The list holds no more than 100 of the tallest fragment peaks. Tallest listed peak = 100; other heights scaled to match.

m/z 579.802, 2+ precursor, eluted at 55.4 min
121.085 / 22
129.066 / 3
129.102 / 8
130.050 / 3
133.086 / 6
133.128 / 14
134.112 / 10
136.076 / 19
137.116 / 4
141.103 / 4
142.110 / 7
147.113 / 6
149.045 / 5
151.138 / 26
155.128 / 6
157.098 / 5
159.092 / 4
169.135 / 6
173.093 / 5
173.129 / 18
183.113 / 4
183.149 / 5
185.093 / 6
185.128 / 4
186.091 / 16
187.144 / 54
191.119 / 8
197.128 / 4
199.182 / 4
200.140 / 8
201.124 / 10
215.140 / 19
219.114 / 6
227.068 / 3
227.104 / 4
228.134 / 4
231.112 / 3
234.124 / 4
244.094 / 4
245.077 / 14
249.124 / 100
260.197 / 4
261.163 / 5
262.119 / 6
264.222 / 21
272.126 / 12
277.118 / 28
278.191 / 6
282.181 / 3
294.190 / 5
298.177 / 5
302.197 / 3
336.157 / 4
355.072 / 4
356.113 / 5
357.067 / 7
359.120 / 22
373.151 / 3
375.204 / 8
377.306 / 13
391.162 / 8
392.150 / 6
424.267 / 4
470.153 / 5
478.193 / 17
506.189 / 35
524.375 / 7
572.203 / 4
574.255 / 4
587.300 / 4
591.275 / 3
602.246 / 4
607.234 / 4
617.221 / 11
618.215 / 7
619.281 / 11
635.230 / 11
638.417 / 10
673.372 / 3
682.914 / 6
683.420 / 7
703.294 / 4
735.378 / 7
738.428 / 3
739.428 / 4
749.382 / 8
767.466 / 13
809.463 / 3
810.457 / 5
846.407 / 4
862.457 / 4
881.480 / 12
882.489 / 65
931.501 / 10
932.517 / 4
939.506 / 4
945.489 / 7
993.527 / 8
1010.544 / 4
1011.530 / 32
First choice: FEDENFILK[Label:2H(4)]
P(correct): 99%
Explained intensity: 45%; Bonds covered: 8 of 8; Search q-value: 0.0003; Source protein: Peptidyl-prolyl cis-trans isomerase A (PPIA, P62937); Observed mass: 1157.589 Da; Residues whose order the peaks leave open: none
Peak assignments:
| m/z | ion |
|---|---|
| 249.124 | a(2) |
| 882.489 | y(7) |
| 506.189 | internal DENF |
| 1011.530 | y(8) |
| 277.118 | b(2) |
| 151.138 | y(1) |
| 359.120 | internal DEN |
| 264.222 | y(2) |
| 133.128 | y(1)-H2O |
| 377.306 | y(3) |
| 767.466 | y(6) |
| 635.230 | b(5) |
| 617.221 | b(5)-H2O |
| 134.112 | y(1)-NH3 |
| 638.417 | y(5) |
| 375.204 | internal NFI |
| 993.527 | y(8)-H2O |
| 391.162 | internal ENF |
| 524.375 | y(4) |
| 392.150 | b(3) |
| 607.234 | a(5) |
| 373.151 | internal ENF-H2O |

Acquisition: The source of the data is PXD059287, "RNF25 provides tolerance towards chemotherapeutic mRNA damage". The analysed material came from Homo sapiens. Sample conditions: strain: HAP1; material: cells; dose: 5 µM; time: 4 hours; extract: diGly (ubiquitin remnant) peptide enrichment. Cleaved with trypsin. Acquired on Q Exactive Plus with HCD.